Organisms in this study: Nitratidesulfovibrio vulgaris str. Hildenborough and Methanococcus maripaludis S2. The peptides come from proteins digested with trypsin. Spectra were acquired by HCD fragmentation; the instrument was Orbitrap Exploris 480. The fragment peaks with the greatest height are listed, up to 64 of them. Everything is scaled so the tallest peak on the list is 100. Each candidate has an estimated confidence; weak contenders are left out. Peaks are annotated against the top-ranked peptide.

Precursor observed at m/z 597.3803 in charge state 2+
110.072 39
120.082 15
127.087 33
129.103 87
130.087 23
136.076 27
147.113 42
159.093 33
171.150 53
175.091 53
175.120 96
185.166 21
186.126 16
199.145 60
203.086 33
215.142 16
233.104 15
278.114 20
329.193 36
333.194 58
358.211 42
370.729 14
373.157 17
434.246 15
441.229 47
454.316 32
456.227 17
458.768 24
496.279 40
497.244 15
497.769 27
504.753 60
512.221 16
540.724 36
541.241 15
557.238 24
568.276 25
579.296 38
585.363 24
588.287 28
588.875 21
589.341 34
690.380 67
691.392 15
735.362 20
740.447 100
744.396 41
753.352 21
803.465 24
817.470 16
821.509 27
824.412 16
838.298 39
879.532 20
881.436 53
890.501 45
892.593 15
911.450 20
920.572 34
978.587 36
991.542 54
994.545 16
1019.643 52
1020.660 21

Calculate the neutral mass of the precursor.
The expression (m/z − 1.00728) × 2 evaluates to 1192.746 Da.

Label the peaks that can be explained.
740.45,y7
175.12,y1
199.15,b2
171.15,a2
1019.64,b10
978.59,y9-NH3
920.57,b9
454.32,b4
821.51,b8
370.73,y7^2+

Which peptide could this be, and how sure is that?
1. VVVRPVGNVVR (95%)

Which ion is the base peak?
m/z 740.447 is labelled y7, which refers to the last 7 residues (PVGNVVR), charge 1+.